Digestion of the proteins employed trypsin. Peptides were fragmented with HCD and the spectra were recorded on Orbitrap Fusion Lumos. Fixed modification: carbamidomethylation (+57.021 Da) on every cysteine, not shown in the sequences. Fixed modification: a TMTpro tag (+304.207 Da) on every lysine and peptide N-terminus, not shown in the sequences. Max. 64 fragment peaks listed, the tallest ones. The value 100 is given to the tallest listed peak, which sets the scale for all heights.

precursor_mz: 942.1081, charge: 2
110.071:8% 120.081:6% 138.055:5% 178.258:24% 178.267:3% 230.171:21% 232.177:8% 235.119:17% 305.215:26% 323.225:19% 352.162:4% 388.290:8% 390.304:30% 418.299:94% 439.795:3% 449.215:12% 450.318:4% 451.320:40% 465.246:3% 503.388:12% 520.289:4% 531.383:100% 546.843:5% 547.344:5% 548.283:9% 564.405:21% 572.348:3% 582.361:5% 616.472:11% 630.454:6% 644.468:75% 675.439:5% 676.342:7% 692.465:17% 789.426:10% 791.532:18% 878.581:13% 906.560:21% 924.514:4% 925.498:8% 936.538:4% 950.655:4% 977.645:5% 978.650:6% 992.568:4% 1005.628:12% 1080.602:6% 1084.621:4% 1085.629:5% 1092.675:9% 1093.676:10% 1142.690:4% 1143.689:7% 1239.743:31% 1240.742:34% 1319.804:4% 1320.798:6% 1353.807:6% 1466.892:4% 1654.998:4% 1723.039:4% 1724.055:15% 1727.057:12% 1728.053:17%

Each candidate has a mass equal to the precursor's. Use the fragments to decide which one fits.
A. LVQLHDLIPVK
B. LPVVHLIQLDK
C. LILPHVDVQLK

Pick C, LILPHVDVQLK. Ion types: b and y; matched: 2 for A, 2 for B and 17 for C.

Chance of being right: 0.99
Matched peaks: 451.32 y1 +K; 564.41 y2 +L; 692.47 y3 +Q; 791.53 y4 +V; 906.56 y5 +D; 1005.63 y6 +V; 1142.69 y7 +H; 1239.74 y8 +P; 418.30 b1 +L; 531.38 b2 +I; 644.47 b3 +L; 878.58 b5 +PH; 439.80 b5(2+); 977.65 b6 +V; 1092.68 b7 +D; 546.84 b7(2+); 1319.80 b9 +VQ; 675.44 y3-NH3; 390.30 a1; 503.39 a2; 616.47 a3; 235.12 PH internal; 352.16 HVD internal; 449.22 PHVD internal; 548.28 PHVDV internal; 676.34 PHVDVQ internal; 110.07 H immonium; 305.22 whole tag; 547.34 b7(2+) isotope; 978.65 b6 isotope; 1093.68 b7 isotope; 1240.74 y8 isotope; 1320.80 b9 isotope